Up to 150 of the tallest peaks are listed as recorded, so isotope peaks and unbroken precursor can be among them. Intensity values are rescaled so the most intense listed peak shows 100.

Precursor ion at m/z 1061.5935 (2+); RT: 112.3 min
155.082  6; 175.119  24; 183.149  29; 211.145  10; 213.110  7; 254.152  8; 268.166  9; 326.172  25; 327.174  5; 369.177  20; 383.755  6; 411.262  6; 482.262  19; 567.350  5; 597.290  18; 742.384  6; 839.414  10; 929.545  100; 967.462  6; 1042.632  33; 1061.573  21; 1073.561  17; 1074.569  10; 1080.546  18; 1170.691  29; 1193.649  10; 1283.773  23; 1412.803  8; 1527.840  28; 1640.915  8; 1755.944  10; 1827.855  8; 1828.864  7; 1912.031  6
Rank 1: IPGVDLDELQLPSTVLTGVR
Certainty: 99%
Lower-ranked matches: -
Molecular formula: C94H160N24O31 | Bonds covered: 11 of 19 | Residues whose order the peaks leave open: I1-P2, P12-V19
Fragment assignments: 175.119 (y1 +R); 929.545 (y9); 1042.632 (y10 +L); 1170.691 (y11 +Q); 1283.773 (y12 +L); 1412.803 (y13 +E); 1527.840 (y14 +D); 1640.915 (y15 +L); 1755.944 (y16 +D); 1912.031 (y18 +GV); 211.145 (b2 +IP); 268.166 (b3 +G); 482.262 (b5 +VD); 839.414 (b8 +LDE); 1080.546 (b10 +LQ); 1193.649 (b11 +L); 183.149 (a2); 155.082 (internal-PG); 254.152 (internal-PGV); 369.177 (internal-PGVD); 597.290 (internal-PGVDLD)

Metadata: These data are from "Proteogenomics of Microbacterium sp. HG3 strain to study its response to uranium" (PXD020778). The sample was sourced from Microbacterium sp. Experimental condition: strain: HG3. For digestion, trypsin was used. Spectrometer: Q Exactive HF.